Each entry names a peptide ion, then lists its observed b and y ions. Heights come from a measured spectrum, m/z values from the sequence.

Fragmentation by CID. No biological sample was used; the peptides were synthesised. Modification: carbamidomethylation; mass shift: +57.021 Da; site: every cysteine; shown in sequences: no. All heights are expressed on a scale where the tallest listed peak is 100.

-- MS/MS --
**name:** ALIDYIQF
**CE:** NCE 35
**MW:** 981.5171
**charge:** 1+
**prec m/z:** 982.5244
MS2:
	294.145; 1.0 (y2)
	407.229; 4.0 (y3)
	413.239; 5.0 (b4)
	570.292; 4.0 (y4)
	576.303; 79.0 (b5)
	685.319; 5.0 (y5)
	689.387; 100.0 (b6)
	798.403; 5.0 (y6)
	817.445; 67.0 (b7)

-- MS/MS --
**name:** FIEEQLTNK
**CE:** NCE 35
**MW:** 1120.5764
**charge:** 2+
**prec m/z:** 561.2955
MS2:
	261.156; 30.0 (y2)
	362.203; 15.0 (y3)
	390.202; 7.0 (b3)
	475.287; 9.0 (y4)
	487.761; 3.0 (y8^2+)
	519.245; 6.0 (b4)
	603.346; 9.0 (y5)
	647.304; 5.0 (b5)
	732.389; 21.0 (y6)
	760.388; 9.0 (b6)
	861.435; 100.0 (b7)
	974.515; 4.0 (y8)
	975.478; 3.0 (b8)

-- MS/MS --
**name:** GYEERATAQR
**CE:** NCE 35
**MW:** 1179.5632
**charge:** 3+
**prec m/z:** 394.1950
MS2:
	221.092; 16.0 (b2)
	238.135; 2.0 (y4^2+)
	303.178; 2.0 (y2)
	350.135; 2.0 (b3)
	351.704; 2.0 (y6^2+)
	353.661; 3.0 (b6^2+)
	374.215; 5.0 (y3)
	404.185; 2.0 (b7^2+)
	416.225; 16.0 (y7^2+)
	475.262; 3.0 (y4)
	480.746; 100.0 (y8^2+)

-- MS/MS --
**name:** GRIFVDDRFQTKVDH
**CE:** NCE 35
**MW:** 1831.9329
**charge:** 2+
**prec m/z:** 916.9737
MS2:
	688.378; 15.0 (b6)
	732.391; 2.0 (b12^2+)
	781.926; 2.0 (b13^2+)
	803.405; 9.0 (b7)
	839.439; 100.0 (b14^2+)
	1030.543; 4.0 (y8)
	1145.570; 8.0 (y9)

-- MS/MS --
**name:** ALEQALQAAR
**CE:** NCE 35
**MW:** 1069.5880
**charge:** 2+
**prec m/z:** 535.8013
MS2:
	175.119; 27.0 (y1)
	185.128; 20.0 (b2)
	246.156; 28.0 (y2)
	314.171; 16.0 (b3)
	315.190; 3.0 (y6^2+)
	317.193; 73.0 (y3)
	379.219; 5.0 (y7^2+)
	442.230; 20.0 (b4)
	443.741; 65.0 (y8^2+)
	445.252; 93.0 (y4)
	500.283; 11.0 (y9^2+)
	513.267; 63.0 (b5)
	558.336; 100.0 (y5)
	626.351; 54.0 (b6)
	629.373; 67.0 (y6)
	754.409; 35.0 (b7)
	757.432; 66.0 (y7)
	825.446; 28.0 (b8)
	886.474; 35.0 (y8)
	896.484; 49.0 (b9)